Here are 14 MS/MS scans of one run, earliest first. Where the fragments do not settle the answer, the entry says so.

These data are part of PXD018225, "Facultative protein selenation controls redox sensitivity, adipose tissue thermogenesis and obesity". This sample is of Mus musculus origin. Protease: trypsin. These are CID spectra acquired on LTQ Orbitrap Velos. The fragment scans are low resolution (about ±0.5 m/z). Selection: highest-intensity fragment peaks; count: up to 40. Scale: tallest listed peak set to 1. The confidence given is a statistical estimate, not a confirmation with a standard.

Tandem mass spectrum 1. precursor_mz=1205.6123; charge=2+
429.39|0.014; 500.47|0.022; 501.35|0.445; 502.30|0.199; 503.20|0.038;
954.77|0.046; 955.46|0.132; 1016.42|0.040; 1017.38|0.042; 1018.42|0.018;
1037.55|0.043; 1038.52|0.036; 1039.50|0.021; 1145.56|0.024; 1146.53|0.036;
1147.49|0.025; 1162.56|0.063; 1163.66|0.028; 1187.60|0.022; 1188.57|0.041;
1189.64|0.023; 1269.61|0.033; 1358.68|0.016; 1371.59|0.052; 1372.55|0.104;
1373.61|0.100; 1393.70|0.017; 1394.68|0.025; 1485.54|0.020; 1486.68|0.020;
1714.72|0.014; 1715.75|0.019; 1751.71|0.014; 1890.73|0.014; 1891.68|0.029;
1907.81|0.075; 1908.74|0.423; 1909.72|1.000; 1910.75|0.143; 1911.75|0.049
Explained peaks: 1016.42 y9; 1145.56 y10; 1371.59 y12; 1907.81 y17; 501.35 b3; 1037.55 b8; 502.30 b3 13C
Suggested sequence: [+229.1629]-VGDPPQTLPEEPMEVQGAER via the M+2 peak
ID confidence: 0.55

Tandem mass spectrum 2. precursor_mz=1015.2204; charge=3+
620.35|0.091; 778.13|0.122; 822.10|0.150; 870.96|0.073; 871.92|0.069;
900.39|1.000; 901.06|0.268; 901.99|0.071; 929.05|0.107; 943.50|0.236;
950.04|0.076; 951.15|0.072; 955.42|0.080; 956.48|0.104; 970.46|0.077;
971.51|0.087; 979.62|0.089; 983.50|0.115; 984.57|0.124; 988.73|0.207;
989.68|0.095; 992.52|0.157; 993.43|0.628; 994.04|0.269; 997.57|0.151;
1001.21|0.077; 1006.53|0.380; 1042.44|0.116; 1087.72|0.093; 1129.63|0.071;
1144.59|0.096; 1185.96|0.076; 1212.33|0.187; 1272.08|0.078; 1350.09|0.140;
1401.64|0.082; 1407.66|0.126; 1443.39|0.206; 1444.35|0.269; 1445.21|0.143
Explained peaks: 620.35 y3; 955.42 y6; 1042.44 y7; 1185.96 y18²⁺; 822.10 b12²⁺; 901.06 b14²⁺; 1001.21 b16²⁺; 1212.33 b20²⁺ or y19-H2O²⁺
Suggested sequence: [+229.1629]-AATEALGEK[+229.1629]SPEGTTVSGYDIMK[+229.1629] via the M+1 peak
ID confidence: 0.80

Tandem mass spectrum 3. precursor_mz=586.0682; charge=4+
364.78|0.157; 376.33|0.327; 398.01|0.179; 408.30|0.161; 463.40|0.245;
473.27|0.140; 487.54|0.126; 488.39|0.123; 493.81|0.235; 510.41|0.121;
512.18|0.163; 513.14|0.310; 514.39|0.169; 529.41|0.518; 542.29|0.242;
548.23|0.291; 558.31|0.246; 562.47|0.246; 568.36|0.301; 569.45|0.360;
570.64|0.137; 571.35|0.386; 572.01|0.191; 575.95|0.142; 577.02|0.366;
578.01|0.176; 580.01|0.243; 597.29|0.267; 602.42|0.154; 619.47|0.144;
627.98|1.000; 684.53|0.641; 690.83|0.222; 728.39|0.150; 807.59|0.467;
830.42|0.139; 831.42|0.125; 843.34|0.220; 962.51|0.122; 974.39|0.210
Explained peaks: 597.29 y5; 728.39 y6; 364.78 y6²⁺; 843.34 y7; 974.39 y8; 571.35 b6²⁺; 627.98 b7²⁺; 684.53 b8²⁺; 807.59 b10²⁺; 408.30 b3²⁺ or y3-NH3
Suggested sequence: [+229.1629]-DIK[+229.1629]PDNILMDMN[+0.9840]GHIR
ID confidence: 0.85
Formula: C95[13C]8H171N25[15N]2O30S2
Calculated mass: 2340.2336 Da
Protein match: Serine/threonine-protein kinase MRCK alpha (Cdc42bpa, Q3UU96)
Stretches of unproven order: D1-N6, N12-R16

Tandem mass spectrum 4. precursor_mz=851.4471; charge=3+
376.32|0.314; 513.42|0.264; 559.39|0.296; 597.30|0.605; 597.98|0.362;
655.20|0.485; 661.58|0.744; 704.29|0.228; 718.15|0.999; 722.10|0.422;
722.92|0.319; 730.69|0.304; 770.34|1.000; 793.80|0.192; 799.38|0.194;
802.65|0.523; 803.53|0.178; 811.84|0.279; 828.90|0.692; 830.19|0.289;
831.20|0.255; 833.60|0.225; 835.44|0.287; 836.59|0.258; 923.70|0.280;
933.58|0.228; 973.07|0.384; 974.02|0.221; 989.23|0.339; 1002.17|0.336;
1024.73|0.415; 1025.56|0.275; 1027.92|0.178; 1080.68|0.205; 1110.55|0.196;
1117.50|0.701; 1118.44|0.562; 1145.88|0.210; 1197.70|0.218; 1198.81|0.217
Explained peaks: 376.32 y1; 933.58 y5; 1117.50 y7; 1002.17 y15²⁺; 597.30 b8²⁺; 661.58 b9²⁺; 718.15 b10²⁺; 559.39 y3-NH3 or y7²⁺; 1118.44 y7 13C
Suggested sequence: [+229.1629]-RYADLTEDQLPSC[+125.0477]ESLK[+229.1629] via the M+1 peak
ID confidence: 0.75

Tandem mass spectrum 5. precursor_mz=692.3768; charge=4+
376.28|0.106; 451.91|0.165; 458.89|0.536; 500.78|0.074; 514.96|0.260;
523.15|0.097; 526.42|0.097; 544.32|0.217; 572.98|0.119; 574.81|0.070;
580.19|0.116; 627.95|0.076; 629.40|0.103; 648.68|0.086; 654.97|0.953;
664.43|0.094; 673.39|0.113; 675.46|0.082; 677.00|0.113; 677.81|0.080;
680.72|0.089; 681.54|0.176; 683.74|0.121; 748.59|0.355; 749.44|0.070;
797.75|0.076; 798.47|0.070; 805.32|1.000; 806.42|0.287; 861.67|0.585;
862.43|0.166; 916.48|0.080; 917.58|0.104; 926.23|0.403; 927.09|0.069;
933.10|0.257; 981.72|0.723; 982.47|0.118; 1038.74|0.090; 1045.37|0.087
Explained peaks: 675.46 y5; 916.48 y8; 458.89 y8²⁺; 572.98 y10²⁺; 629.40 y11²⁺; 748.59 y13²⁺; 861.67 y15²⁺; 574.81 y15³⁺; 933.10 y16²⁺; 981.72 y17²⁺; 654.97 y17³⁺; 1038.74 y18²⁺; 544.32 b4; 451.91 b7²⁺; 1045.37 b8; 926.23 b15²⁺; 526.42 b4-H2O; 673.39 b5-H2O; 805.32 b6 or y14²⁺
Suggested sequence: [+229.1629]-AAATFNPE[+14.0157]LITHILDGSPENTRR
ID confidence: 0.40

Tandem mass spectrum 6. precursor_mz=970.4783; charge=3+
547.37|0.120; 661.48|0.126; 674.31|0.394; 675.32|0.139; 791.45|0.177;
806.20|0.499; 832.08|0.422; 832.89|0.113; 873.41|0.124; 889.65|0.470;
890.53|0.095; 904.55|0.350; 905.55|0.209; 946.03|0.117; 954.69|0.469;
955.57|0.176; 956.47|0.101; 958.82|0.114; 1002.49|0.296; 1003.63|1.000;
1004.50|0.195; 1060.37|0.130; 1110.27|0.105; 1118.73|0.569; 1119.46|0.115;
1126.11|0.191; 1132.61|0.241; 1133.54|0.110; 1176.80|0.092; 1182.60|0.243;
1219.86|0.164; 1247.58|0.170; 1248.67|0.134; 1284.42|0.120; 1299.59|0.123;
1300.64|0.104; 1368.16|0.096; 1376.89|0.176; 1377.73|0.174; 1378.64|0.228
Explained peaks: 547.37 y3; 791.45 y5; 904.55 y6; 1132.61 y8; 1247.58 y9; 806.20 y12²⁺; 954.69 y15²⁺; 1118.73 y18²⁺; 1219.86 y20²⁺; 1284.42 y21²⁺; 674.31 b4; 873.41 b6; 1002.49 b7; 1299.59 b10; 832.08 b13²⁺; 889.65 b14²⁺; 1003.63 b16²⁺; 1378.64 b11-H2O; 675.32 b4 13C; 905.55 y6 13C; 1133.54 y8 13C; 1248.67 y9 13C; 1300.64 b10 13C
Suggested sequence: [+229.1629]-IESDAQEPAEPEDDLDIMLGNK[+229.1629] and a sodium ion in place of a proton (+21.982 Da), position not fixed by the fragments
ID confidence: 0.90
Protein match: Eukaryotic translation initiation factor 2 subunit 2 (Eif2s2, Q99L45)

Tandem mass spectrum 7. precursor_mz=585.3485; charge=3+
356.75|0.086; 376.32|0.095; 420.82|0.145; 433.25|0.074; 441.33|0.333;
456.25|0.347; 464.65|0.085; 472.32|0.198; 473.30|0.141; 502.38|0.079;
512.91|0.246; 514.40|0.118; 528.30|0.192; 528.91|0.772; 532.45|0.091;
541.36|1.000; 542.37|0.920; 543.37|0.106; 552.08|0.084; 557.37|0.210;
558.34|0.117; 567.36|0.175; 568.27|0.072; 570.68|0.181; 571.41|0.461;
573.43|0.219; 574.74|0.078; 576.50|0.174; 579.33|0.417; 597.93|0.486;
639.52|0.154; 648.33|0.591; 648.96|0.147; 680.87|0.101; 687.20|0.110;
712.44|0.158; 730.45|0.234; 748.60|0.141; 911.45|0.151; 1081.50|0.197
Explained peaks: 376.32 y1; 730.45 y5; 911.45 b6; 456.25 b6²⁺; 1081.50 b8; 541.36 b8²⁺; 597.93 b9²⁺; 648.33 b10²⁺; 532.45 b8-H2O²⁺; 639.52 b10-H2O²⁺; 680.87 b11-H2O²⁺; 512.91 b7²⁺ or y8-H2O²⁺; 579.33 precursor-H2O³⁺
Suggested sequence: [+229.1629]-TSFFQALGITT[-18.0106]K[+229.1629]
ID confidence: 0.35

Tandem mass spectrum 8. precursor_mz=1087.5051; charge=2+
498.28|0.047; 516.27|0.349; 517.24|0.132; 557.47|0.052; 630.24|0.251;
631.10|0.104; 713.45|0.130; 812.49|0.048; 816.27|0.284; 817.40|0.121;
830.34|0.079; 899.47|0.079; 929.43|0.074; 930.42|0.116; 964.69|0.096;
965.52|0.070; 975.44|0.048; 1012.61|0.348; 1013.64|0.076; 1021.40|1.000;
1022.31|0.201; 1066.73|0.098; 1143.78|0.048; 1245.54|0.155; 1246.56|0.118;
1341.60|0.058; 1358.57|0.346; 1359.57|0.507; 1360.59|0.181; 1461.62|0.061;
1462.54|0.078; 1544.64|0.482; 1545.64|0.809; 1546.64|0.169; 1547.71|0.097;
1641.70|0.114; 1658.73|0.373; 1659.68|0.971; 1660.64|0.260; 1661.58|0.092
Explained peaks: 516.27 y5; 630.24 y6; 816.27 y7; 929.43 y8; 1461.62 y14; 713.45 b4; 899.47 b6; 1245.54 b10; 1358.57 b11; 1544.64 b12; 1658.73 b13; 498.28 y5-H2O; 1341.60 b11-NH3; 1641.70 b13-NH3; 517.24 y5 13C; 631.10 y6 13C; 817.40 y7 13C; 1246.56 b10 13C
Suggested sequence: [+229.1629]-C[+125.0477]VGVGESDGSIWNPDGID
ID confidence: 0.90
Formula: C90[13C]4H141N22[15N]O34S
Calculated mass: 2172.9837 Da
Protein match: Glutamate dehydrogenase 1, mitochondrial (Glud1, P26443)
Stretches of unproven order: C1-V4, G5-E6, S7-S10, P14-D18

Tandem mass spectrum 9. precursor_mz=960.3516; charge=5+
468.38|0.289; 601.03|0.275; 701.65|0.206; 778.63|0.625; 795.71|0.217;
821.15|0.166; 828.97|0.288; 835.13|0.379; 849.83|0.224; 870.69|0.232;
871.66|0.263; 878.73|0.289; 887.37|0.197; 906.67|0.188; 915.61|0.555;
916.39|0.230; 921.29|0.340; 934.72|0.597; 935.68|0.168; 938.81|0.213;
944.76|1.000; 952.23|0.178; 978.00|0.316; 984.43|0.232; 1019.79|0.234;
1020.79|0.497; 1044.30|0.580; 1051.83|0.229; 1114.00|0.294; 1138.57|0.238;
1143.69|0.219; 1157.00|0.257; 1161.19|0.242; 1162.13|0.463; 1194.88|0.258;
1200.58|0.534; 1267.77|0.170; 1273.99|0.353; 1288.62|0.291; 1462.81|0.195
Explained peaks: -
Suggested sequence: no confident match

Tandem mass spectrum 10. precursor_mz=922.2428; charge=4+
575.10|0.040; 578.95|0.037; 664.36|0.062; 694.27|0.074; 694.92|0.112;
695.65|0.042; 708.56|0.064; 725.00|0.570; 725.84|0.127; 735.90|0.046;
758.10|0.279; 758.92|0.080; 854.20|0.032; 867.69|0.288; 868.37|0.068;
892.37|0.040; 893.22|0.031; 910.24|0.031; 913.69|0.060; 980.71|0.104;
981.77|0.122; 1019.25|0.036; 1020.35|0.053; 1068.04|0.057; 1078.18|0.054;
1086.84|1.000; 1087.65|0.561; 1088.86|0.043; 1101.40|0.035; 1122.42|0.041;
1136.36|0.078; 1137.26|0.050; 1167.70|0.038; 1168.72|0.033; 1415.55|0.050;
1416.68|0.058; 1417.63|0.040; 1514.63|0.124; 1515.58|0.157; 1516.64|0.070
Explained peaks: 867.69 y13²⁺; 981.77 y15²⁺; 1086.84 y17²⁺; 725.00 y17³⁺; 1136.36 y18²⁺; 664.36 b4; 892.37 b5; 1020.35 b6; 1415.55 b10; 1514.63 b11; 758.10 y18³⁺ or b11²⁺
Suggested sequence: [+229.1629]-YASIC[+125.0477]QQN[-17.0265]GIVPIVEPEILPDGDHDLK[+229.1629]R
ID confidence: 0.30

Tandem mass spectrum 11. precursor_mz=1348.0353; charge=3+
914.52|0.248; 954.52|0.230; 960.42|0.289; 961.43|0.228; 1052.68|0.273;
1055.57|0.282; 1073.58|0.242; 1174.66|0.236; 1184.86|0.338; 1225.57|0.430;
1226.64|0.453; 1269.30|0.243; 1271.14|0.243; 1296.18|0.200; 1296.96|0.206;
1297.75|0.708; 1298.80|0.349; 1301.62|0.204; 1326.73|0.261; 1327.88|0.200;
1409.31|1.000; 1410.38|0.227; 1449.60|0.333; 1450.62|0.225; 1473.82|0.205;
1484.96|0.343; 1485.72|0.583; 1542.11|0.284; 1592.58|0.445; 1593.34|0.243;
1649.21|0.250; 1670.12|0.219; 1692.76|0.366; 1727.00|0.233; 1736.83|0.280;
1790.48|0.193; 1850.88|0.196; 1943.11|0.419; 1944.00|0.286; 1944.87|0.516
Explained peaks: 954.52 y6; 1225.57 y9; 1052.68 y15²⁺; 1184.86 y17²⁺; 1297.75 y19²⁺; 914.52 y20³⁺; 1484.96 y21²⁺; 1542.11 y22²⁺; 1592.58 y23²⁺; 1649.21 y24²⁺; 1692.76 y25²⁺; 1850.88 y28²⁺; 960.42 b7; 1073.58 b8; 1301.62 b9; 1409.31 b20²⁺; 1473.82 b21²⁺; 1670.12 b25²⁺; 1790.48 b27²⁺; 1055.57 b8-H2O
Suggested sequence: [+229.1629]-ITQSSLTIC[+125.0477]FPEYTGAN[+0.9840]K[+229.1629]YDEAASYIQSK[+229.1629]
ID confidence: 0.80

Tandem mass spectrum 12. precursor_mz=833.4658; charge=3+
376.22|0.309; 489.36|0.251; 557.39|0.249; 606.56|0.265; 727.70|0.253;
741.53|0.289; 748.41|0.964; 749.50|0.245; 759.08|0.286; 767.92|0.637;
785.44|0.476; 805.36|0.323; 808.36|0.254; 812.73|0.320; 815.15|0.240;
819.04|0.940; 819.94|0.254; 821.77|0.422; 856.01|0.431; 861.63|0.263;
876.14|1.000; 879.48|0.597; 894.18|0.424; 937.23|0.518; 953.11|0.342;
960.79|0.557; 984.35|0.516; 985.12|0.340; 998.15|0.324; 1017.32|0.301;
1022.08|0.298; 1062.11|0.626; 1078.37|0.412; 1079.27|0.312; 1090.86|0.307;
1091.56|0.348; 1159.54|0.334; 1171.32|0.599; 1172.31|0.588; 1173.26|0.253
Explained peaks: -
Suggested sequence: unidentified

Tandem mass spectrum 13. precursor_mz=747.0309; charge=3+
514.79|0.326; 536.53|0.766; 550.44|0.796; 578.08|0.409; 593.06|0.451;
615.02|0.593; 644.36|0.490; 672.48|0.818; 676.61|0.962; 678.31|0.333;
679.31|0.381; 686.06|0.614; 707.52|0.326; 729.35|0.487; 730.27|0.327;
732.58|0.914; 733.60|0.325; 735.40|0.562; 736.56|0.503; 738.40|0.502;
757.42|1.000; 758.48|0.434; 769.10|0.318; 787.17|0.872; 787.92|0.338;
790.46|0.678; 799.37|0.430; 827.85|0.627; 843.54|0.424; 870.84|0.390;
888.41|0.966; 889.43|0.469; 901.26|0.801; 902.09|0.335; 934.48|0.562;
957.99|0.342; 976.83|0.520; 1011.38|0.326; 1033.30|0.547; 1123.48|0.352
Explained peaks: 678.31 y5; 1011.38 y8; 676.61 y12²⁺; 644.36 b4; 757.42 b5; 888.41 b6; 550.44 b9²⁺; 615.02 b10²⁺; 672.48 b11²⁺; 1033.30 b17²⁺; 976.83 y17²⁺ or b16²⁺; 758.48 b5 13C; 889.43 b6 13C
Suggested sequence: [+229.1629]-GQNDLMGT[-18.0106]AEDFADQFLR
ID confidence: 0.40

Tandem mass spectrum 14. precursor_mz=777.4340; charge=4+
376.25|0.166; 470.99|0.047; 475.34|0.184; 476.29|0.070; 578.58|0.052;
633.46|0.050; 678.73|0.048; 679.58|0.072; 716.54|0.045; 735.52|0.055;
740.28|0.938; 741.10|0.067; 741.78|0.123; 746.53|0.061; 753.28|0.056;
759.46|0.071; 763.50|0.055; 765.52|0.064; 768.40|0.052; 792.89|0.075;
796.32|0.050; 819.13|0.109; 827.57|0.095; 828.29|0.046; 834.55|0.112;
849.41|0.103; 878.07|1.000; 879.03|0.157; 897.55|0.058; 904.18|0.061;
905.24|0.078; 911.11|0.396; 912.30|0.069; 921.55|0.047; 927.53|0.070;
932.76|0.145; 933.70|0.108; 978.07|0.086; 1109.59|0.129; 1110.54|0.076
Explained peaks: 376.25 y1; 475.34 y2; 849.41 y5; 819.13 y10²⁺; 904.18 y12²⁺; 932.76 y13²⁺; 827.57 b5; 735.52 b12²⁺; 476.29 y2 13C
Suggested sequence: [+229.1629]-EQQIVIQSSGGLSK[+229.1629]DDIENMVK[+229.1629] via the M+1 peak
ID confidence: 0.55
Could also be: [+229.1629]-EQQIVIQ[+0.9840]SSGGLSK[+229.1629]DDIENMVK[+229.1629] (confidence 0.10)